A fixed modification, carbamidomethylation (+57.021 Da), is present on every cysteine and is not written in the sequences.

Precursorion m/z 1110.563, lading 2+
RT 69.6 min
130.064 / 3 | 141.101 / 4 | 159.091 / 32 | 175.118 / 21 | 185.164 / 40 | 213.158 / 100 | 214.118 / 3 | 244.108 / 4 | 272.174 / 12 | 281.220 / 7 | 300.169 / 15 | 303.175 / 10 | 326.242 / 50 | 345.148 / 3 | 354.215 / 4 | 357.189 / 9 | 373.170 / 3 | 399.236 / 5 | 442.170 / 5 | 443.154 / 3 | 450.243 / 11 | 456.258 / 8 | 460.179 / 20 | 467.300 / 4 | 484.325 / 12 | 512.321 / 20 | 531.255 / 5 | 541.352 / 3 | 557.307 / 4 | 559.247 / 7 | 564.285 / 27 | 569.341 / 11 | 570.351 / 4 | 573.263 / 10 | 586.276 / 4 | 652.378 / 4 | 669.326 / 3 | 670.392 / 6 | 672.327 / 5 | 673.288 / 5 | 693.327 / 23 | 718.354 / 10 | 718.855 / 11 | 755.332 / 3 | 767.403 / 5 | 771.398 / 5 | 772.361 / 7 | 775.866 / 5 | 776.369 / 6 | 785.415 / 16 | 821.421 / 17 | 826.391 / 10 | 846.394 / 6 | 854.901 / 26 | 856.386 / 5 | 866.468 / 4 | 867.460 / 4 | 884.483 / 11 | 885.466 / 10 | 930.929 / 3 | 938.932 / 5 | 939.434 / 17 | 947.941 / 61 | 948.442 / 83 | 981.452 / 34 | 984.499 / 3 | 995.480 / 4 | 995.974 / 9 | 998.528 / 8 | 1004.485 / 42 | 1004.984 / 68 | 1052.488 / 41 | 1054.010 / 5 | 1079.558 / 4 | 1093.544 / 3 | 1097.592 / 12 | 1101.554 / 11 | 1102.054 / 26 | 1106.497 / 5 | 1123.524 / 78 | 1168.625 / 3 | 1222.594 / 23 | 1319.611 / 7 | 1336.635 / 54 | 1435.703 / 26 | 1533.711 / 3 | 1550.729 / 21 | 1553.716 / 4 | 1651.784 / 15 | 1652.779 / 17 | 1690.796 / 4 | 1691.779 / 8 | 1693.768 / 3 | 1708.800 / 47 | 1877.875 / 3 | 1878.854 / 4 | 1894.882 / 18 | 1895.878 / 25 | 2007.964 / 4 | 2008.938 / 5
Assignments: imm(W) = 159.091; y1 = 175.118; a2 = 185.164; b2 = 213.158; internal VN = 214.118; internal WG = 244.108; internal IW-CO = 272.174; internal IW = 300.169; y2 = 303.175; b3 = 326.242; internal IWG = 357.189; internal GTDV = 373.170; internal VIW = 399.236; y3 = 450.243; internal VIWG = 456.258; internal WGTD = 460.179; a4 = 484.325; b4 = 512.321; y4 = 564.285; b5 = 569.341; b6-H2O = 652.378; b6 = 670.392; y5 = 693.327; y12++ = 718.354; y12++ isotope = 718.855; b7-H2O = 767.403; y13++ = 775.866; y13++ isotope = 776.369; b7 = 785.415; y6 = 821.421; y14++ = 826.391; y15-NH3++ = 846.394; y15++ = 854.901; b8-H2O = 866.468; b8 = 884.483; y16-H2O++ = 938.932; y16-NH3++ = 939.434; y16++ = 947.941; y16++ isotope = 948.442; y7 = 981.452; y17-H2O++ = 995.480; y17-NH3++ = 995.974; b9 = 998.528; y17++ = 1004.485; y17++ isotope = 1004.984; y8 = 1052.488; y18++ = 1054.010; b10 = 1097.592; prec-H2O++ = 1101.554; prec-NH3++ = 1102.054; y9-NH3 = 1106.497; y9 = 1123.524; b11 = 1168.625; y10 = 1222.594; y11-NH3 = 1319.611; y11 = 1336.635; y12 = 1435.703; y13-NH3 = 1533.711; y13 = 1550.729; y14 = 1651.784; y14 isotope = 1652.779; y15-H2O = 1690.796; y15-NH3 = 1691.779; y15 = 1708.800; y16 = 1894.882; y16 isotope = 1895.878; y17 = 2007.964
What it could be:
  LVIWGTDVNVAACKENFQR | high, 99%
Mods: only the fixed ones | Elemental formula: C98H154N28O29S | Monoisotopic mass: 2219.1157 Da | Cleavages seen: 18 of 18 | Protein match: DNA replication licensing factor MCM4 (MCM4, P33991) | Location: 150-168 | Observed mass: 2219.111 Da

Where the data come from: The analysed material came from Homo sapiens. Experimental condition: extract: whole proteome; method: triplex SILAC (light/medium/heavy), basic reversed-phase fractionation, Q Exactive; silac mix: light lenalidomide 1 uM, medium lenalidomide 10 uM, heavy DMSO; fraction: 21. Protease: trypsin. Fragmentation was carried out by HCD.